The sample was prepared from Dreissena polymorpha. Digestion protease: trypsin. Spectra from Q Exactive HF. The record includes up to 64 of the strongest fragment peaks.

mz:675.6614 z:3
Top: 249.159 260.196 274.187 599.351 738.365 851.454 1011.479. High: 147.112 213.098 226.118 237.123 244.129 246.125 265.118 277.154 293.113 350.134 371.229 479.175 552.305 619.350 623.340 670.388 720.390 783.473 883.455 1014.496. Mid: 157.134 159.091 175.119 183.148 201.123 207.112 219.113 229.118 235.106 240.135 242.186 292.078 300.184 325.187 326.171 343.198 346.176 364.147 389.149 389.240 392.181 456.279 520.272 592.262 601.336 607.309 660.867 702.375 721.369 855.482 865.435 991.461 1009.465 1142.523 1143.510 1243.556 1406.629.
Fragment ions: 147.11 = y1 +K; 260.20 = y2 +L; 389.24 = y3 +E; 552.31 = y4 +Y; 623.34 = y5 +A; 738.37 = y6 +D; 851.45 = y7 +L; 1011.48 = y8 +C[Carbamidomethyl]; 1142.52 = y9 +M; 1406.63 = y11 +TY; 277.15 = b2 +YL; 392.18 = b3 +D; 520.27 = b4 +K; 619.35 = b5 +V; 720.39 = b6 +T; 883.46 = b7 +Y; 1014.50 = b8 +M; 242.19 = y2-H2O; 371.23 = y3-H2O; 601.34 = b5-H2O; 702.38 = b6-H2O; 865.44 = b7-H2O; 249.16 = a2; 201.12 = int(VT); 207.11 = int(AY-CO); 229.12 = int(LD); 235.11 = int(AY); 237.12 = int(TY-CO); 244.13 = int(DK); 265.12 = int(TY); 292.08 = int(MC[Carbamidomethyl]); 293.11 = int(YE); 343.20 = int(DKV); 350.13 = int(DAY); 364.15 = int(AYE); 389.15 = int(C[Carbamidomethyl]LD); 456.28 = int(LDKV); 479.18 = int(DAYE)
Sequence: YLDKVTYMC[Carbamidomethyl]LDAYELK
Posterior probability: 99%
Runners-up: n/a
Modifications: carbamidomethylation on C9; Monoisotopic mass: 2023.9635 Da; Precursor mass error: -0.6 ppm; Share of listed intensity explained: 69%; Backbone bonds with an ion: 14 of 15; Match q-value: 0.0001; Source protein: Sushi, von Willebrand factor type A, EGF and pentraxin domain-containing protein 1 (DPMN_082738, A0A9D3Y9T2)